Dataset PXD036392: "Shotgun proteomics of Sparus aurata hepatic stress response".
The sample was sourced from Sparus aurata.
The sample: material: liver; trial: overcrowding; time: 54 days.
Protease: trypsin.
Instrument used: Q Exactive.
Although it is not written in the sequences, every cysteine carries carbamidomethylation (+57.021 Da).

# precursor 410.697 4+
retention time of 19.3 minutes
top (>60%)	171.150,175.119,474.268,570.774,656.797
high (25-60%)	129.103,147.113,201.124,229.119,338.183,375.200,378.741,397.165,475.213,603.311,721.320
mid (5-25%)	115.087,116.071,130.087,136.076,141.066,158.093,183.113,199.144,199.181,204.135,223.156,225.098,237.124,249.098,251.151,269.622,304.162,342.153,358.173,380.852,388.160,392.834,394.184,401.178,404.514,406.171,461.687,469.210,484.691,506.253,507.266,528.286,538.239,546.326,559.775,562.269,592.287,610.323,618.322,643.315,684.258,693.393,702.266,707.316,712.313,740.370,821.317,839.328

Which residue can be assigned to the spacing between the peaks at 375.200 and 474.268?
Gap of 99.068 observed, consistent with residue mass 99.068 for valine (V).

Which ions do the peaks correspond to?
158.093 y1-NH3+; 171.150 a2+; 175.119 y1+; 199.144 b2+; 201.124 internal VE-CO; 229.119 internal VE; 304.162 y2+; 358.173 y3-NH3+; 375.200 y3+; 380.852 y9+++; 401.178 internal DER; 474.268 y4+; 506.253 y8++; 538.239 internal ERDH; 570.774 y9++; 603.311 y5+; 656.797 y11++; 712.313 y12-H2O++; 721.320 y12++; 740.370 y6+

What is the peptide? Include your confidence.
VVEGDERDHEVAER (confidence 99%)

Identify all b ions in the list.
b2.

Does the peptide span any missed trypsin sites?
1, C-terminal to R7.

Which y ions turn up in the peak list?
y1, y2, y3, y4, y5, y6, y8, y9, y11 and y12.